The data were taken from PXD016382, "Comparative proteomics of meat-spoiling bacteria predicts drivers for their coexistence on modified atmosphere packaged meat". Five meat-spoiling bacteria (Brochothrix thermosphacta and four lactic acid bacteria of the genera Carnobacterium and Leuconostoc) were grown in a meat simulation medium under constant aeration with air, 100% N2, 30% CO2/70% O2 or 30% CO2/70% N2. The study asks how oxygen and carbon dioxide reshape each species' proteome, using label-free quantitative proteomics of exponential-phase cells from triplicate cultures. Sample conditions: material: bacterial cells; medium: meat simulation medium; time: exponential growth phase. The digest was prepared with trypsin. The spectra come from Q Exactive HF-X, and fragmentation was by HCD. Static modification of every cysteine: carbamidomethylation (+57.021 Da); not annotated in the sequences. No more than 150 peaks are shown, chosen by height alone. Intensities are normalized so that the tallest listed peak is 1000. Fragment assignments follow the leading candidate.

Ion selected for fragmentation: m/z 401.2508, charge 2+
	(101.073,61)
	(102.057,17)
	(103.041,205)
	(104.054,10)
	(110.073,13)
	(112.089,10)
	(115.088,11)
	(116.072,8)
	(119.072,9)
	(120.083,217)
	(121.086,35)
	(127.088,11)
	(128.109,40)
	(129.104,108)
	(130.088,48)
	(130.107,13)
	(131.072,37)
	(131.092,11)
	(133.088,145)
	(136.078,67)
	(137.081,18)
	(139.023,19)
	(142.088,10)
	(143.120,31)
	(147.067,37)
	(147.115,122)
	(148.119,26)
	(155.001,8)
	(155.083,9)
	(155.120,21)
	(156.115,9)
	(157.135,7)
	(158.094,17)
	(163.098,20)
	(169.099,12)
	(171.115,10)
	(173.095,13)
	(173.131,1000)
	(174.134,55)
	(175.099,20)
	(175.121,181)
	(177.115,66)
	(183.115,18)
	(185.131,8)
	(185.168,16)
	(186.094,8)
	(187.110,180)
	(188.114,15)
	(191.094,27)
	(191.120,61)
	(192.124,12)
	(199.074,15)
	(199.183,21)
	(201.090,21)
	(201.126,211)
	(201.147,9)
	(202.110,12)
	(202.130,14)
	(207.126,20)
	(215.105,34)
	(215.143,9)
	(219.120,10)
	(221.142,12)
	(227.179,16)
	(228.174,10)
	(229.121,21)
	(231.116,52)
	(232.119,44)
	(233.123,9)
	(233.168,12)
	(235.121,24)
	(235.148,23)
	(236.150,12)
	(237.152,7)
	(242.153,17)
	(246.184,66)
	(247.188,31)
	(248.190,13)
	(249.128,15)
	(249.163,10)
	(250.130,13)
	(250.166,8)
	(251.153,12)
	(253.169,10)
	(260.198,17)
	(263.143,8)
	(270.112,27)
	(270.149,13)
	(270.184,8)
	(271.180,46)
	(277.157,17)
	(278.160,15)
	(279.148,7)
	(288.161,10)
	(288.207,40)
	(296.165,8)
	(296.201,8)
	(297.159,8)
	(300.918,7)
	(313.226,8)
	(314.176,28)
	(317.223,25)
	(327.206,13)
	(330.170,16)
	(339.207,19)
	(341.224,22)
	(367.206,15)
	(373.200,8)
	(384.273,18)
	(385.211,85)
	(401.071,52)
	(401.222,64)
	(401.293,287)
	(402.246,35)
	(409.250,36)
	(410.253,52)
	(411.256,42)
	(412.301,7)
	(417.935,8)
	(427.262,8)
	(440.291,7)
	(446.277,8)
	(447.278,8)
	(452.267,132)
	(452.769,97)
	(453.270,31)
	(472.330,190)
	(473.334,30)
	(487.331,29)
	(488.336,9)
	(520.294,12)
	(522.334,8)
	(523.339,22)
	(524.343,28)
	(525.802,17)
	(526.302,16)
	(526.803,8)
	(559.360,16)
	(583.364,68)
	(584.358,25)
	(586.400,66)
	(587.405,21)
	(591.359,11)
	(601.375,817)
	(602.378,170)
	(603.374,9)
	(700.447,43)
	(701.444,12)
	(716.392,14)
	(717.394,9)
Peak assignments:
ion	m/z
y1 +R	175.121
y2 +L	288.207
y4 +AL	472.330
y5 +E	601.375
y6 +V	700.447
b2 +TV	201.126
b3 +E	330.170
y1-NH3	158.094
y2-NH3	271.180
y5-H2O	583.364
b2-H2O	183.115
a2	173.131
internal AL-CO	157.135
internal EA-CO	173.095
internal AL	185.131
internal LL-CO	199.183
internal EA	201.090
internal LL	227.179
internal VE	229.121
internal EAL-H2O	296.165
internal EAL	314.176
internal EALL	427.262
immonium E	102.057
immonium R-NH3	112.089
a2 13C	174.134
b2 13C	202.130
y4 13C	473.334
y5 13C	602.378
y6 13C	701.444
Suggested sequence: TVEALLR
Confidence in the match: very high, 98%
Alternatives: none close
Calculated monoisotopic mass: 800.4756 Da | Precursor error: +14.3 ppm | Explained intensity: 45% | Backbone bonds with an ion: 5 of 6 | Observed mass: 800.487 Da | Order not fixed by the main ion series: A4-L5